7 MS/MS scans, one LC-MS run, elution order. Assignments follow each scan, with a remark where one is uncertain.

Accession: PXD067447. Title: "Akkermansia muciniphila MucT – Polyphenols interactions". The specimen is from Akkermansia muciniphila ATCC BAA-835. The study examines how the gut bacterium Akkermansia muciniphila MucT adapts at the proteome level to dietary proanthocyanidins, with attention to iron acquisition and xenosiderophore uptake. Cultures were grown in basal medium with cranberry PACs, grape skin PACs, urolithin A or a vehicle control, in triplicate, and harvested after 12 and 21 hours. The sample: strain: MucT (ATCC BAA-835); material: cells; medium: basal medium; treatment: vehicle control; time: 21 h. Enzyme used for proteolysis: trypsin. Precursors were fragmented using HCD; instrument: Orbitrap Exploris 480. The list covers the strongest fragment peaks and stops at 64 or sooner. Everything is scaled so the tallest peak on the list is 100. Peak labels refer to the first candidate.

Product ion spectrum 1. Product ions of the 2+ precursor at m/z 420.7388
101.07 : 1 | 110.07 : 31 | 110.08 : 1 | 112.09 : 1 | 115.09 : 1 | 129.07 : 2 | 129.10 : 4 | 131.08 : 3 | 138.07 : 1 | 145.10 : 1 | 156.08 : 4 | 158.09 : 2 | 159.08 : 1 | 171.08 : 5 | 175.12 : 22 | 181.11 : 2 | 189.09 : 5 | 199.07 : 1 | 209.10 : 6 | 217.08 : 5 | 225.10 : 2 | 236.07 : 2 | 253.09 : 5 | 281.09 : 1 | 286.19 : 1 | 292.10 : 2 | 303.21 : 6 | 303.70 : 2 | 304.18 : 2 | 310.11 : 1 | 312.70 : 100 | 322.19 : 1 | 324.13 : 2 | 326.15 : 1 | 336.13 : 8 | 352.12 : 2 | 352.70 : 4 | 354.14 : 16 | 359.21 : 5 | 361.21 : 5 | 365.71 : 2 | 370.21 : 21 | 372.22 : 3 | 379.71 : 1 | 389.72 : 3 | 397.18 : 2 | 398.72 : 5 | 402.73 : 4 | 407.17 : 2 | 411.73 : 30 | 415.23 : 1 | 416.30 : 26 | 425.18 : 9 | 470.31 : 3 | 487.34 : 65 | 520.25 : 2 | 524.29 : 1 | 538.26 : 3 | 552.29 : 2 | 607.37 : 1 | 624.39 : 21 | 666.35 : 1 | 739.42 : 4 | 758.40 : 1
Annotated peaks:
* 110.07 = Imm-H
* 112.09 = Imm-R-17
* 158.09 = y(1)-17
* 175.12 = y(1)
* 181.11 = internal HA-28
* 189.09 = a(2)
* 199.07 = b(2)-18
* 209.10 = internal HA
* 217.08 = b(2)
* 225.10 = internal DH-28
* 253.09 = internal DH
* 286.19 = y(2)-17
* 303.21 = y(2)
* 304.18 = y(5)-17^2
* 312.70 = y(5)^2
* 322.19 = internal HAL
* 324.13 = internal DHA
* 326.15 = a(3)
* 336.13 = b(3)-18
* 354.14 = b(3)
* 361.21 = y(6)-18^2
* 370.21 = y(6)^2
* 397.18 = a(4)
* 407.17 = b(4)-18
* 411.73 = precursor-18^2
* 416.30 = y(3)
* 425.18 = b(4)
* 470.31 = y(4)-17
* 487.34 = y(4)
* 520.25 = b(5)-18
* 538.26 = b(5)
* 607.37 = y(5)-17
* 624.39 = y(5)
* 666.35 = b(6)
* 739.42 = y(6)
Best hit: TDHALKR (99%)
Molecular formula: C35H61N13O11 | Theoretical neutral mass: 839.4613 Da | Precursor error: +2.0 ppm | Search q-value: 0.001 | Specificity: one end was not made by the enzyme | Residues the ladder does not order: none

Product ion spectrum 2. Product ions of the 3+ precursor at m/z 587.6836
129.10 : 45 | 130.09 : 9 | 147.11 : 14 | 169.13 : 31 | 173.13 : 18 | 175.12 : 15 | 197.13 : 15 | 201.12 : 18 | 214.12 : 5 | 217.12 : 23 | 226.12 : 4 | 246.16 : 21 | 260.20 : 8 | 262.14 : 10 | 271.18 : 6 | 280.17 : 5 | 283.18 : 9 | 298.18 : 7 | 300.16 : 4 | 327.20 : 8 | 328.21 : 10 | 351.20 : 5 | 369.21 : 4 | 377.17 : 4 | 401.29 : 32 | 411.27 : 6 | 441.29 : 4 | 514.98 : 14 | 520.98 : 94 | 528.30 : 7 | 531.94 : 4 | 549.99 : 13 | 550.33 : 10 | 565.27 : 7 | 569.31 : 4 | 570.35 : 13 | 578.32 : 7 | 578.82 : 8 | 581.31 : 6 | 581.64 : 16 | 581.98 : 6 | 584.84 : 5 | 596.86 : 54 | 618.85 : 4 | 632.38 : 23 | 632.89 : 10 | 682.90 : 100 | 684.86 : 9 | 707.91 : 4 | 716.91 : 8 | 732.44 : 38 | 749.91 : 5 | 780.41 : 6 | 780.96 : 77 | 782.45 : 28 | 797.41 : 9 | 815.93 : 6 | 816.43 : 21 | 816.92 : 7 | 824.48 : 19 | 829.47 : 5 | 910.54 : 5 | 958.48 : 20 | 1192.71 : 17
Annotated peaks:
* 129.10 = y(1)-18
* 130.09 = y(1)-17
* 147.11 = y(1)
* 169.13 = internal PV-28
* 173.13 = a(2)
* 197.13 = internal PV
* 201.12 = b(2)
* 226.12 = internal APG
* 280.17 = b(3)-18
* 283.18 = internal PGK
* 298.18 = b(3)
* 369.21 = internal PVTA
* 411.27 = internal PGKK
* 520.98 = y(15)^3
* 549.99 = y(16)^3
* 596.86 = y(11)^2
* 632.38 = y(12)^2
* 682.90 = y(13)^2
* 732.44 = y(14)^2
* 780.96 = y(15)^2
* 782.45 = y(7)
* 824.48 = y(16)^2
* 1192.71 = y(11)
Best hit: ISPVTAPGKKPDRPAVK (99%)
Molecular formula: C79H137N23O22 | Theoretical neutral mass: 1760.0309 Da | Precursor error: -1.1 ppm | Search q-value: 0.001 | Specificity: one end was not made by the enzyme | Residues the ladder does not order: P7-K10, P11-V16

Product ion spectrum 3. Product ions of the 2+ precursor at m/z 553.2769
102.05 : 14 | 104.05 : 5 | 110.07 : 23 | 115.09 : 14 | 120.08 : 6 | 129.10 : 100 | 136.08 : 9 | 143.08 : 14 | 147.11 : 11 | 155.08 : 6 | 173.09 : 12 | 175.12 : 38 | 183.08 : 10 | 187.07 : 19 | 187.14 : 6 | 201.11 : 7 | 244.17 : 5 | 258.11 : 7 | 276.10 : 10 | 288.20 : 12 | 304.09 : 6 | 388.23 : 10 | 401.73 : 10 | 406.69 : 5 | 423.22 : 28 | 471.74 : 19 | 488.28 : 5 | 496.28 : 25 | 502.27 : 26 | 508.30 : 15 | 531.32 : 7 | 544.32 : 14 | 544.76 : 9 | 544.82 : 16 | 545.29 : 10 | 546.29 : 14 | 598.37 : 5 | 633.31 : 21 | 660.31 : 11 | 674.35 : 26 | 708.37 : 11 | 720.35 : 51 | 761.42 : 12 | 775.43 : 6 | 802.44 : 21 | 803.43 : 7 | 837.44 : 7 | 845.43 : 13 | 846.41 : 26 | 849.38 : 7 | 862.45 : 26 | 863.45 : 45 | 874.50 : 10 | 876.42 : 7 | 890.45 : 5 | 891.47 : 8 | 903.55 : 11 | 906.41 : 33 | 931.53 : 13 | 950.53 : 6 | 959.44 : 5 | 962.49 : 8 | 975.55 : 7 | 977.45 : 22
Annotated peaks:
* 104.05 = Imm-M
* 110.07 = Imm-H
* 120.08 = Imm-F
* 129.10 = y(1)-18
* 147.11 = y(1)
* 406.69 = b(7)^2
* 544.76 = precursor-17^2
* 545.29 = y(4)
* 660.31 = y(5)
* 846.41 = y(7)
* 959.44 = b(8)
* 977.45 = y(8)
Best hit: KMSVN(+0.98)NHFK (80%); else KMSVNN(+0.98)HFK (5%)
Same sequence; the site is what is uncertain.

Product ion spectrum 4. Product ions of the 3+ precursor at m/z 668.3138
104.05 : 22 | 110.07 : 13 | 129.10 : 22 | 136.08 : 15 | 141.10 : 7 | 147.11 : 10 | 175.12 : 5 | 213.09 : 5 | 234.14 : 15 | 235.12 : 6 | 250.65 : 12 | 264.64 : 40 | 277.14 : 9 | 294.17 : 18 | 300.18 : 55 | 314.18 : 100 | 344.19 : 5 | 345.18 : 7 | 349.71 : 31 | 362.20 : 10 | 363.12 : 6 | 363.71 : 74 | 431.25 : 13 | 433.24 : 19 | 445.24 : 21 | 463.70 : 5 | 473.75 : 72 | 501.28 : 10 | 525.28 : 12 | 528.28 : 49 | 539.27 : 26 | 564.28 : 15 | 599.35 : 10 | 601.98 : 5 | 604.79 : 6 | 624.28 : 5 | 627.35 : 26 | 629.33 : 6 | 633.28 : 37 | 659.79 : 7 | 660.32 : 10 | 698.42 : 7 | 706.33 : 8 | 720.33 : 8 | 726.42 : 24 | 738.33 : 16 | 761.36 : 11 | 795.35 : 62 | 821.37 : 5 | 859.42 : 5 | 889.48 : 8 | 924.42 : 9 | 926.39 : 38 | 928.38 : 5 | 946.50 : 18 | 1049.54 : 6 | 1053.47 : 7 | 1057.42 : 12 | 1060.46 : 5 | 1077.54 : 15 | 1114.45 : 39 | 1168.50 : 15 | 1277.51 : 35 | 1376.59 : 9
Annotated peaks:
* 104.05 = Imm-M
* 110.07 = Imm-H
* 129.10 = y(1)-18
* 136.08 = Imm-Y
* 147.11 = y(1)
* 234.14 = y(2)
* 235.12 = internal PH
* 264.64 = b(4)^2
* 277.14 = b(2)-17
* 294.17 = b(2)
* 314.18 = b(5)^2
* 344.19 = y(3)-18
* 345.18 = y(3)-17
* 362.20 = y(3)
* 363.12 = internal MGC(+71.04)
* 363.71 = b(6)^2
* 433.24 = y(4)
* 445.24 = b(7)^2
* 463.70 = y(8)^2
* 473.75 = b(8)^2
* 528.28 = b(4)
* 539.27 = b(9)^2
* 564.28 = y(5)
* 599.35 = a(5)
* 604.79 = b(10)^2
* 627.35 = b(5)
* 698.42 = a(6)
* 720.33 = b(12)^2
* 726.42 = b(6)
* 738.33 = y(6)
* 795.35 = y(7)
* 821.37 = b(14)^2
* 889.48 = b(7)
* 924.42 = y(16)-18^2
* 926.39 = y(8)
* 946.50 = b(8)
* 1049.54 = a(9)
* 1057.42 = y(9)
* 1077.54 = b(9)
* 1114.45 = y(10)
* 1277.51 = y(11)
* 1376.59 = y(12)
Best hit: HRPHVVYGMMGC(+71.04)MAQSK (75%)

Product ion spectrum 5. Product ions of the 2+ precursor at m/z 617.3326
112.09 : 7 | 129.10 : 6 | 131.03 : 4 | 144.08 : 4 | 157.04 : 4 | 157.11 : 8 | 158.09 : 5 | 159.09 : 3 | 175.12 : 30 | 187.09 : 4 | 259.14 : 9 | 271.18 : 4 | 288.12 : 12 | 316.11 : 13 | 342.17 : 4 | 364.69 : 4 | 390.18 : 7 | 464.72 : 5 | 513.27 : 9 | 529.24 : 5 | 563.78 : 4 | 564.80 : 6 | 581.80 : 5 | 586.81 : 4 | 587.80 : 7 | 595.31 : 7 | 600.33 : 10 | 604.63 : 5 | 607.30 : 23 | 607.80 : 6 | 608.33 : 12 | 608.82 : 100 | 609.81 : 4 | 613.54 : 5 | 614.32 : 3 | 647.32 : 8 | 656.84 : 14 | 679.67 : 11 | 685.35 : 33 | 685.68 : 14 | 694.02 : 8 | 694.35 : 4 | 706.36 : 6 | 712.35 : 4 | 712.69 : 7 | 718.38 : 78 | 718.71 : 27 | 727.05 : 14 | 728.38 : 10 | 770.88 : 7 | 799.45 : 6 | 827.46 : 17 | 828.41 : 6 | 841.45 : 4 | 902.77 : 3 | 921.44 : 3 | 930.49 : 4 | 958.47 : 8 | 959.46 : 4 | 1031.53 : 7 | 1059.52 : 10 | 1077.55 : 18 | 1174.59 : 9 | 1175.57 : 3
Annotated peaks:
* 112.09 = Imm-R-17
* 157.11 = y(1)-18
* 158.09 = y(1)-17
* 175.12 = y(1)
* 259.14 = y(2)-17
* 390.18 = y(3)-17
* 600.33 = b(5)
* 608.33 = precursor-18^2
* 608.82 = precursor-17^2
* 728.38 = b(6)
* 827.46 = b(7)
* 1077.55 = y(9)
Best hit: RGVC(+71.04)LQVMTR (70%)

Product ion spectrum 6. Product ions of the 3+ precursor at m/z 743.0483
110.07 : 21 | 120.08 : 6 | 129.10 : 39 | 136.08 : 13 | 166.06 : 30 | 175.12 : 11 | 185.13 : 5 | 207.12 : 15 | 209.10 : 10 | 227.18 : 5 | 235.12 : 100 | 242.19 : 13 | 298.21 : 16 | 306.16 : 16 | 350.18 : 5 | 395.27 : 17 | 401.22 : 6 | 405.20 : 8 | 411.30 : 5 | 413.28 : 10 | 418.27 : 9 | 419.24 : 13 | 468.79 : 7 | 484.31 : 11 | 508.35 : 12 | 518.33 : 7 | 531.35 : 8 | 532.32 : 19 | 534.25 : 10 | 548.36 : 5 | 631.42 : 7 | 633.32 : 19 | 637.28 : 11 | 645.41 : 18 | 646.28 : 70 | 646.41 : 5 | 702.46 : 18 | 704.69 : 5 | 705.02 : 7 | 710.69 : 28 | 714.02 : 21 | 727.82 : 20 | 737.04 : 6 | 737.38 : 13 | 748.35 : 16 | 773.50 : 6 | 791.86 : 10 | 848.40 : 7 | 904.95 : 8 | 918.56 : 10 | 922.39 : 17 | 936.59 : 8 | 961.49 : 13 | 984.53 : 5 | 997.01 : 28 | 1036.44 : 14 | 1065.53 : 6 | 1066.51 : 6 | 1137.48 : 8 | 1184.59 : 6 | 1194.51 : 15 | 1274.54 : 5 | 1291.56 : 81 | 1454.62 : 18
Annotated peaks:
* 110.07 = Imm-H
* 136.08 = Imm-Y
* 175.12 = y(1)
* 185.13 = internal AL
* 207.12 = a(2)
* 209.10 = internal HA
* 227.18 = internal LL
* 235.12 = b(2)
* 242.19 = internal LK
* 298.21 = internal ALL
* 306.16 = b(3)
* 419.24 = b(4)
* 468.79 = b(8)^2
* 518.33 = internal LLKY
* 532.32 = b(5)
* 534.25 = y(4)
* 633.32 = y(5)
* 637.28 = y(11)-18^2
* 645.41 = b(6)
* 646.28 = y(11)^2
* 710.69 = y(18)^3
* 727.82 = y(12)^2
* 737.04 = precursor-18^3
* 737.38 = precursor-17^3
* 748.35 = y(6)
* 773.50 = b(7)
* 791.86 = y(13)^2
* 848.40 = y(14)^2
* 904.95 = y(15)^2
* 918.56 = b(8)-18
* 922.39 = y(7)
* 961.49 = y(16)^2
* 997.01 = y(17)^2
* 1036.44 = y(8)
* 1137.48 = y(9)
* 1194.51 = y(10)
* 1274.54 = y(11)-17
* 1291.56 = y(11)
* 1454.62 = y(12)
Best hit: PHALLLKYPGTNC(+71.04)DVETER (90%)
Molecular formula: C97H155N27O31S | Theoretical neutral mass: 2226.1103 Da | Precursor error: +5.7 ppm | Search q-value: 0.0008 | Residues the ladder does not order: E16-E18

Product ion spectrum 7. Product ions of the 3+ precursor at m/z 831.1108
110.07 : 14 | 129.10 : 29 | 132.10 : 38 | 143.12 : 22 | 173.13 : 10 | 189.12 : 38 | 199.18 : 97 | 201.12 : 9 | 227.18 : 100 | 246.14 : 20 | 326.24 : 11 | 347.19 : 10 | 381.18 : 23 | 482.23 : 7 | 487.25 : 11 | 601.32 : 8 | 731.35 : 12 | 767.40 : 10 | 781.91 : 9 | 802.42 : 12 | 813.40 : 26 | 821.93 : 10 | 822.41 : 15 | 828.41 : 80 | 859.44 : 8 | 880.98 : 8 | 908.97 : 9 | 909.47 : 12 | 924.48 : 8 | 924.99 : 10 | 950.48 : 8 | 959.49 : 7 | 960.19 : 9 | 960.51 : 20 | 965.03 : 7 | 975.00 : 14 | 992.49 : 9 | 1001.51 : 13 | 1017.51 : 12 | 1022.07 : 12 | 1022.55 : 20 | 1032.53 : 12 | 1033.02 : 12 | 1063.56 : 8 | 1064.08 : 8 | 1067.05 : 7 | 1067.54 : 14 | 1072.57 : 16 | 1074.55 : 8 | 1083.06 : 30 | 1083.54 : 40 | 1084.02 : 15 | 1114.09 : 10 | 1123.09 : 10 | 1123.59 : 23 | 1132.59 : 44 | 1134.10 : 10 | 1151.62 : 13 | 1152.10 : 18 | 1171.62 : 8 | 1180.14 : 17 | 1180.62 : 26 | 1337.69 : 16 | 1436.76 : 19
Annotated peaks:
* 132.10 = y(1)
* 173.13 = internal VT-28
* 189.12 = y(2)
* 199.18 = a(2)
* 201.12 = internal VT
* 227.18 = b(2)
* 246.14 = y(3)
* 326.24 = b(3)
* 347.19 = y(4)
* 381.18 = internal PPAD
* 482.23 = internal PPADT
* 731.35 = y(8)
* 828.41 = y(9)
* 880.98 = b(16)^2
* 924.99 = y(18)^2
* 965.03 = b(18)^2
* 1022.55 = b(19)^2
* 1033.02 = y(20)^2
* 1064.08 = b(20)-18^2
* 1074.55 = y(21)-18^2
* 1083.54 = y(21)^2
* 1123.59 = b(21)^2
* 1152.10 = b(22)^2
* 1171.62 = b(23)-18^2
* 1180.62 = b(23)^2
Best hit: LLVTDTPRPVN(+0.98)KAEQPPADTTGGI (55%); else LLVTDTPRPVNKAEQPPADTTGGI as its M+1 isotope (25%); else LLVTDTPRPVNKAEQ(+0.98)PPADTTGGI (10%)
The 1 Da shift has two readings: isotope or deamidation.